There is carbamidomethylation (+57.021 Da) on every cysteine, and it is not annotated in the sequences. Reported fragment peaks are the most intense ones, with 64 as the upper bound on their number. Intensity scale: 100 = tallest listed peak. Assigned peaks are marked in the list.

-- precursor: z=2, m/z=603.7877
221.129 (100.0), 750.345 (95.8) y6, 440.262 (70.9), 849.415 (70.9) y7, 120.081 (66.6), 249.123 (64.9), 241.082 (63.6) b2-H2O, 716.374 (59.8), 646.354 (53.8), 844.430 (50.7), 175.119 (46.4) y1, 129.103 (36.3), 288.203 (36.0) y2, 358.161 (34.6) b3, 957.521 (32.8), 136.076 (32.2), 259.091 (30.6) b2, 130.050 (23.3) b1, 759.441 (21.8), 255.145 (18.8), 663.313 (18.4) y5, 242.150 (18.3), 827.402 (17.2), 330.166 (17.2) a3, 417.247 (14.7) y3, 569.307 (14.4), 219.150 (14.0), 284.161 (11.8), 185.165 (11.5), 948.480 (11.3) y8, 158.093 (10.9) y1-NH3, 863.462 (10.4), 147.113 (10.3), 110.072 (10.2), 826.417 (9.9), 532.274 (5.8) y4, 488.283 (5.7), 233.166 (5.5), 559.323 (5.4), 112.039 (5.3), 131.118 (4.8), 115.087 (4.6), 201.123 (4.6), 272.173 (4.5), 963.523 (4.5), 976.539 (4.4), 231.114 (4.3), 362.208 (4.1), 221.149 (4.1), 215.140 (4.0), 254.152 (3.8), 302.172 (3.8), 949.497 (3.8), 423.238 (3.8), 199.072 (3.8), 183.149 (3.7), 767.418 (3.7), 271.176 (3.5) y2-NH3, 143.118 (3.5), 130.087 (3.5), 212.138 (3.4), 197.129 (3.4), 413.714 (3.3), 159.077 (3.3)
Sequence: [+42.0106]-SEVVSMDEIR
Match probability: 99%
PTMs: acetylation on the N-terminus
Elemental formula: C49H83N13O20S
Calculated monoisotopic mass: 1205.5598 Da
Error: +0.9 ppm
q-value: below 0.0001
Taxon: Solanum lycopersicum

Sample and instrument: Sample species: Solanum lycopersicum. Conditions of this sample: strain: Micro-Tom; material: stamens from 10 mm floral buds. Protein digestion was performed with trypsin. Instrument = Q Exactive.